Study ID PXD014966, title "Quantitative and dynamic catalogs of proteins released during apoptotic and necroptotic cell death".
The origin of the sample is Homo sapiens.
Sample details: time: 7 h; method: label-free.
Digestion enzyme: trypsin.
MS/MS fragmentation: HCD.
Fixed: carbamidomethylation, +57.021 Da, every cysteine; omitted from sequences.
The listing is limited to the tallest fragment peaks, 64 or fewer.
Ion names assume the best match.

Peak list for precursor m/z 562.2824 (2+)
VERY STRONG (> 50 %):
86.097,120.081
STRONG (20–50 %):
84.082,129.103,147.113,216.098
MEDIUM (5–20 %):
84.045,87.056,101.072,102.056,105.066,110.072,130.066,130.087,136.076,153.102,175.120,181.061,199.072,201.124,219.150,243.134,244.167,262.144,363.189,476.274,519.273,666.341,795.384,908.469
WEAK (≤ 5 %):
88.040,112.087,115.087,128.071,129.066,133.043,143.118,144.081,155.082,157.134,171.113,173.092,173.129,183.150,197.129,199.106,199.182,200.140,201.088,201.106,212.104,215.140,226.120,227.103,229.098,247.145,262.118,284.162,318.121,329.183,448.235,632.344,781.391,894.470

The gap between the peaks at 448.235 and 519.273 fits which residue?
The spacing comes out at 71.038. That corresponds to alanine (A), residue mass 71.037.

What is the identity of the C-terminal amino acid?
Arginine, written R.

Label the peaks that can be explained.
86.097  imm L/I
120.081  imm F
216.098  b2+
175.120  y1+
795.384  y6+
84.045  imm E-H2O
908.469  y7+
666.341  y5+
102.056  imm E
101.072  imm Q
519.273  y4+
199.072  b2-NH3+
243.134  int IE
112.087  imm R-NH3
215.140  int IE-CO
133.043  imm C(cam)
448.235  y3+
329.183  b3+
318.121  y2-NH3+

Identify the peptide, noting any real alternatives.
1. SQIEFALCR (99%)